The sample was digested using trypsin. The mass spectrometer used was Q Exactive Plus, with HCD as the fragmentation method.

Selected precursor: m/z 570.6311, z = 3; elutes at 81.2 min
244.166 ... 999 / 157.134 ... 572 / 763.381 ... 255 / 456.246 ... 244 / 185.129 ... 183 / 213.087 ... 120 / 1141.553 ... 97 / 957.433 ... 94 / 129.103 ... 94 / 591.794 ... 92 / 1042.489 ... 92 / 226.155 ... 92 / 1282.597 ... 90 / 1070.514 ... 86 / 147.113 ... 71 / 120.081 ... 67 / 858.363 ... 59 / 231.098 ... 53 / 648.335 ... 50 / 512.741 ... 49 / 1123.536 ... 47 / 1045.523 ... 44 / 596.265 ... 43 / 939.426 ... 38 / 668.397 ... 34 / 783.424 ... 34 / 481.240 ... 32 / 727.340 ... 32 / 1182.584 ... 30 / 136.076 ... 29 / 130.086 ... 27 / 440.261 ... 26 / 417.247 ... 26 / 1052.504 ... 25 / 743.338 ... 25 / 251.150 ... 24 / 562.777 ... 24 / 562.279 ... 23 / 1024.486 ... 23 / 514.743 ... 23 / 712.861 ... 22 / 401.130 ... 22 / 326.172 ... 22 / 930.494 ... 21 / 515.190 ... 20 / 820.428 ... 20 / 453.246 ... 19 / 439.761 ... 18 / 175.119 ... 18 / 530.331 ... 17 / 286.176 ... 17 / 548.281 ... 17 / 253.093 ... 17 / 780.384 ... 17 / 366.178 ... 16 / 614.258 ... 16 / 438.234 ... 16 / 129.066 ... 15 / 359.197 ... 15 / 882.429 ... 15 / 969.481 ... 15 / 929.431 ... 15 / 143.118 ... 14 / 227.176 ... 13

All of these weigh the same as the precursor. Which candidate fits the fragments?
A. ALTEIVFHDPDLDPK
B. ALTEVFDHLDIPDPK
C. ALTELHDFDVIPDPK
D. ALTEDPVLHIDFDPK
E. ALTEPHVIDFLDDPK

Best fit: C

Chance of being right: 99%
Fragment assignments: {"120.081": "F immonium", "129.103": "y_1-H2O", "130.086": "y_1-NH3", "147.113": "y_1", "157.134": "a_2", "185.129": "b_2", "213.087": "internal PD", "226.155": "y_2-H2O", "231.098": "internal TE", "244.166": "y_2", "251.150": "internal LH", "253.093": "internal HD", "286.176": "b_3", "326.172": "internal IPD", "366.178": "internal LHD", "438.234": "y_4-H2O", "456.246": "y_4", "481.240": "internal TELH", "512.741": "b_9-H2O++", "515.190": "internal HDFD", "562.279": "b_10-H2O++", "562.777": "b_10-H2O++ M+1", "591.794": "y_10++", "648.335": "y_11++", "668.397": "y_6", "712.861": "y_12++", "763.381": "y_13++", "780.384": "b_7", "783.424": "y_7", "930.494": "y_8", "1042.489": "b_9", "1045.523": "y_9", "1123.536": "b_10-H2O", "1141.553": "b_10", "1182.584": "y_10"}